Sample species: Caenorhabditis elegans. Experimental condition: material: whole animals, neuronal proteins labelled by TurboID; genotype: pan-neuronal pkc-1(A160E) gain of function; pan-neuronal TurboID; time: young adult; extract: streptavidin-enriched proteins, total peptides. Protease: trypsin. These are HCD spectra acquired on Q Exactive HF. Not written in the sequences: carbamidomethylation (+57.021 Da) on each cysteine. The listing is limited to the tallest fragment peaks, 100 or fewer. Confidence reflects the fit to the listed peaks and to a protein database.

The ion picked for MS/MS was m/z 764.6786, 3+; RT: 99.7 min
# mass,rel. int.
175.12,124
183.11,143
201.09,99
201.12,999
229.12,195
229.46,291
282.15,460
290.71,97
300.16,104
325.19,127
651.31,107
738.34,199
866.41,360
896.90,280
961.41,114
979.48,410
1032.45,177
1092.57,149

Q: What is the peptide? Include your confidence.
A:
- EVAAESGCDSGHLIQSFEEAR	confident

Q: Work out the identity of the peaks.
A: 175.12 y1, 201.09 int(AE), 201.12 a2, 229.12 b2, 282.15 b3-H2O, 300.16 b3, 651.31 y5, 738.34 y6, 866.41 y7, 896.90 y16^2, 961.41 y17^2, 979.48 y8, 1032.45 y19^2, 1092.57 y9

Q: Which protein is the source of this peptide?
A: Isoform a of Serine/threonine-protein phosphatase 2B catalytic subunit (tax-6, Q0G819-2), residues 472 to 492.

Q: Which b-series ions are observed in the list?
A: b2 and b3.

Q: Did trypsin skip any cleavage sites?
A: None present.

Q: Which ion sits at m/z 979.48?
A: Identity of m/z 979.48: y8 - the last 8 residues (IQSFEEAR), charge 1+.